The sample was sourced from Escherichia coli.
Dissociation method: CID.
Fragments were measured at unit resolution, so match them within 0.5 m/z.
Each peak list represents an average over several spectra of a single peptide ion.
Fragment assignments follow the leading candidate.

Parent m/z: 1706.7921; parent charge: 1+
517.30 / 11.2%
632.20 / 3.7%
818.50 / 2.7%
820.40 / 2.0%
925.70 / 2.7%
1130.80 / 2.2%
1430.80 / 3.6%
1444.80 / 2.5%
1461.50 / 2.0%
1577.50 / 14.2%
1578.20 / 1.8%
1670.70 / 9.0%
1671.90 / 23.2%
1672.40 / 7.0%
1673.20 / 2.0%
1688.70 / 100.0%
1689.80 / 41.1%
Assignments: 517.30 = y5+, 818.50 = y7+, 1130.80 = y10+, 1430.80 = y12+, 1577.50 = y13+, 1688.70 = precursor-H2O+
ID: EFWNVVNWDEAAAR (confidence 0.99)
PTMs: none
Calculated monoisotopic mass: 1705.7849 Da
Matched intensity: 58%
Protein's organism: Escherichia coli
Residues the ladder does not order: W3-N4, V5-N7, W8-D9, E10-R14